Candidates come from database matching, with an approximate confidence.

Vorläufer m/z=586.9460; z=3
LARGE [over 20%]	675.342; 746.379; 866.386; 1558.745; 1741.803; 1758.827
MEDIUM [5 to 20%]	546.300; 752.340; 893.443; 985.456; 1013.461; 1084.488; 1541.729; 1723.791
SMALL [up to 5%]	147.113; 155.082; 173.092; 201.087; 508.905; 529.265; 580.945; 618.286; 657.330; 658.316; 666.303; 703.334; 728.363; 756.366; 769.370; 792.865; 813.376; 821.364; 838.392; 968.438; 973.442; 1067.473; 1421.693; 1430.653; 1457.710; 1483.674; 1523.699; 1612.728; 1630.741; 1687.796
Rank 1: AEHRGGSGNFAENREK, probability 99%
Mods: none; Chemical formula: C71H111N27O26; Explained intensity: 82%; Bond coverage: 10 of 15; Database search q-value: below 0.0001; Order not shown by the fragments: R4-G8, N13-R14
Assigned peaks: 147.113 y(1) +K; 546.300 y(4) +NRE; 675.342 y(5) +E; 746.379 y(6) +A; 893.443 y(7) +F; 1421.693 y(13); 1558.745 y(14) +H; 1687.796 y(15) +E; 201.087 b(2) +AE; 752.340 b(8); 866.386 b(9) +N; 1013.461 b(10) +F; 1084.488 b(11) +A; 1483.674 b(14) +ENR; 1612.728 b(15) +E; 529.265 y(4)-NH3; 657.330 y(5)-H2O; 658.316 y(5)-NH3; 728.363 y(6)-H2O; 1541.729 y(14)-NH3; 1067.473 b(11)-NH3; 173.092 a(2); 838.392 a(9); 985.456 a(10); 580.945 p-H2O+++; 1758.827 p

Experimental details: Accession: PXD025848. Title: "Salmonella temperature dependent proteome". The sample derives from Salmonella enterica subsp. enterica serovar Typhimurium str. 14028S. Experimental condition: strain: 14028s (NCTC 12023); genotype: wild type; material: whole cell lysate; treatment: growth temperature 20 °C; medium: LB medium. The digest was prepared with trypsin. MS instrument: Q Exactive.